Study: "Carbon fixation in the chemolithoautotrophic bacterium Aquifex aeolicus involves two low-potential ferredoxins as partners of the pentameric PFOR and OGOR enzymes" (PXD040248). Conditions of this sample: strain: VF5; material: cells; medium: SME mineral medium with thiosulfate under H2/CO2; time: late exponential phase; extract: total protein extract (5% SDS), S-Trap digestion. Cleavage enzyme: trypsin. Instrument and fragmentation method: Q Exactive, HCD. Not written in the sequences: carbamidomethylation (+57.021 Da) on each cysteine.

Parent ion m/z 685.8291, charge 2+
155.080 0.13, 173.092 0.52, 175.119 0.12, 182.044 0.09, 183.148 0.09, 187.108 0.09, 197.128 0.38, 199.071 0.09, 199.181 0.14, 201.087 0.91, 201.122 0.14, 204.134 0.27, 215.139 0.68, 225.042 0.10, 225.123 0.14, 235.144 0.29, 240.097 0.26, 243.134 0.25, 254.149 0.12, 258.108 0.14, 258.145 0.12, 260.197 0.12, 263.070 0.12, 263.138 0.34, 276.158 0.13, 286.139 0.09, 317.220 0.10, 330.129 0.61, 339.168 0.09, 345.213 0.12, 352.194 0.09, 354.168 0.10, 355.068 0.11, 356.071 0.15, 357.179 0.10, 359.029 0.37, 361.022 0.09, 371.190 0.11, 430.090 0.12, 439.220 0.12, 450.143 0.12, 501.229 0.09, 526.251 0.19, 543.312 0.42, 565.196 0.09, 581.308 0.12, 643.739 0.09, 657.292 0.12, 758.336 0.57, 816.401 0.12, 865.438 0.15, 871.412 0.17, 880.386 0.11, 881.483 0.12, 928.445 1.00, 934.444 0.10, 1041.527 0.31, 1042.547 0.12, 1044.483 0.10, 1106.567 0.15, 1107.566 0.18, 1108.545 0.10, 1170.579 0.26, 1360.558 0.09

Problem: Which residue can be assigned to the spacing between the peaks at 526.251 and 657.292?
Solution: The two peaks differ by 131.041; this matches methionine (M), residue mass 131.040.

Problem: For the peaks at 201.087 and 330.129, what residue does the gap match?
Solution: Gap: 129.042 | Match: glutamate (E) | Residue mass: 129.043

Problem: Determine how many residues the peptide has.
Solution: 12 residues long.

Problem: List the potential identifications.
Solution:
1. AEELGITMSYEK (prob. 99%)

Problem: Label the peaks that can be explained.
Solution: {"173.092": "a2", "201.087": "b2", "258.145": "y2-H2O", "276.158": "y2", "330.129": "b3", "439.220": "y3", "526.251": "y4", "657.292": "y5", "758.336": "y6", "928.445": "y8", "1041.527": "y9", "1170.579": "y10"}